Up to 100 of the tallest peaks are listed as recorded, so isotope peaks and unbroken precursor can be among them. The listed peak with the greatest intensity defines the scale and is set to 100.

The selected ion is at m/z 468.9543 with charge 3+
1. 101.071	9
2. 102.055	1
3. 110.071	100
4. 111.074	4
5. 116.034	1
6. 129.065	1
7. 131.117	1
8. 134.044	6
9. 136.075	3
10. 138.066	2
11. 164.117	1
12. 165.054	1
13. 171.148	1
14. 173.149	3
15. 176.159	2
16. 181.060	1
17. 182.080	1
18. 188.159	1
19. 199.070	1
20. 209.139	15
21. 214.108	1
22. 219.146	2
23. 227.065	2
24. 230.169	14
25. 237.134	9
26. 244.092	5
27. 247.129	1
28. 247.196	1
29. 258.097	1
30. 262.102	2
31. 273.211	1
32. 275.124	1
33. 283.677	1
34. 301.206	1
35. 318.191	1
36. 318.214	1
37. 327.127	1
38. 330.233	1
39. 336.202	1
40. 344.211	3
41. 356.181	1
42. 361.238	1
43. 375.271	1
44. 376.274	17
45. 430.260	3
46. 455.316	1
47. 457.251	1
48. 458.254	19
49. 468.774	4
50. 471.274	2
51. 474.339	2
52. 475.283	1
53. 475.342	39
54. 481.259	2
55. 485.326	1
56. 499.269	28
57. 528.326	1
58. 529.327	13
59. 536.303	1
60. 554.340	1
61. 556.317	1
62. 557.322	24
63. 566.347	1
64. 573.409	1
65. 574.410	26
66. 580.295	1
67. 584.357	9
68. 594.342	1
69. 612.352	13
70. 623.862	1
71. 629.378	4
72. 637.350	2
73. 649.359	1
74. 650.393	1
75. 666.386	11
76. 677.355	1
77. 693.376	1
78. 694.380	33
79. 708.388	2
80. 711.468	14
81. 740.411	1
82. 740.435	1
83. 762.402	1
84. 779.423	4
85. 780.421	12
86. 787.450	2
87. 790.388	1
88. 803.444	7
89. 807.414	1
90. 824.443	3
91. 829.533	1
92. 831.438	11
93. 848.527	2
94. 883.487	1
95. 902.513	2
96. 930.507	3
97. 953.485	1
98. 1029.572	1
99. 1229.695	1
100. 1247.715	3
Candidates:
1. (+229.16)-NNVHHVVK(+229.16), 0.99
Modified residues: a TMT 6/10/11-plex tag on the N-terminus and a TMT 6/10/11-plex tag on K8; Error: +0.5 ppm; Explained intensity: 69%; Bonds covered: 7 of 7; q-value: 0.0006; From protein: ATP synthase subunit b (NEMVEDRAFT_v1g203782, A7RXX3); Precursor neutral mass: 1403.841 Da
What each peak is: imm(H) (110.071), y2+ (475.342), b4+ (694.380), y3+ (574.410), b3+ (557.322), b2+ (458.254), y1+ (376.274), int(VH-CO) (209.139), y4+ (711.468), tag ion (230.169), a3+ (529.327), b5+ (831.438), a4+ (666.386), int(VH) (237.134), a5+ (803.444), imm(H) isotope (111.074), b1+ (344.211), b6+ (930.507), a2+ (430.260), y5+ (848.527), a6+ (902.513), int(HH) (275.124), int(HH-CO) (247.129), b7+ (1029.572), int(HVV) (336.202), b4-NH3+ (677.355)

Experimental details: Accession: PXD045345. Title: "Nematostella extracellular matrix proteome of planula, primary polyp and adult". Sample from Nematostella vectensis. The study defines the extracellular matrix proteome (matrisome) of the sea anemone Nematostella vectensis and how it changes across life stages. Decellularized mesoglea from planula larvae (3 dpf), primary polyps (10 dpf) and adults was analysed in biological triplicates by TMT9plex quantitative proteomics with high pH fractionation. Conditions of this sample: material: decellularized mesoglea (extracellular matrix). Proteolysis: trypsin. The mass spectrometer was Q Exactive.